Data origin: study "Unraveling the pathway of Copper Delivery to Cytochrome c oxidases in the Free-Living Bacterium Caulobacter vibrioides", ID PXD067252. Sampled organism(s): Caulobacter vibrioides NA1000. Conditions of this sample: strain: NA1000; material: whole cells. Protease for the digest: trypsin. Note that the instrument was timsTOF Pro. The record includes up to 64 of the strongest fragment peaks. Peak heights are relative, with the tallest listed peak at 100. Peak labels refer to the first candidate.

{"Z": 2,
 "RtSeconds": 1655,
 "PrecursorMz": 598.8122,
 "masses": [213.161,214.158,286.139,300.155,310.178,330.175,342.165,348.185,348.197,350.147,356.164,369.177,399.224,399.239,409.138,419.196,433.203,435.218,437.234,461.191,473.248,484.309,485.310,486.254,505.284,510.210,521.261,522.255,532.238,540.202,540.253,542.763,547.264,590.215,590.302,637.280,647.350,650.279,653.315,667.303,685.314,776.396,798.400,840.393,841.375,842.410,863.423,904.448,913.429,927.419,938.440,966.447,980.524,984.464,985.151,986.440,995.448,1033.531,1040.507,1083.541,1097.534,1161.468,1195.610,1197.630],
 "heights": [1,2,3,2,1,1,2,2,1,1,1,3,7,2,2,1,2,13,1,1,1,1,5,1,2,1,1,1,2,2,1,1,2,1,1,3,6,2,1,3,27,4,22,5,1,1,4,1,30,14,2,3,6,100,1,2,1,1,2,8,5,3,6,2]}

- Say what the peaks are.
  348.19 y3, 435.22 y4, 685.31 y6, 798.40 y7, 913.43 y8, 984.46 y9, 1083.54 y10, 213.16 b2, 399.22 b4, 330.18 y3-H2O, 667.30 y6-H2O, 966.45 y9-H2O, 590.30 prec-NH3^2+, 286.14 int VAD, 300.16 int ADL

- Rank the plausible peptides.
  LVADLSYSSNK (very high, 99%)

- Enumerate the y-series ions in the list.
  y3, y4, y6, y7, y8, y9 and y10.

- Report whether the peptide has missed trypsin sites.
  None present.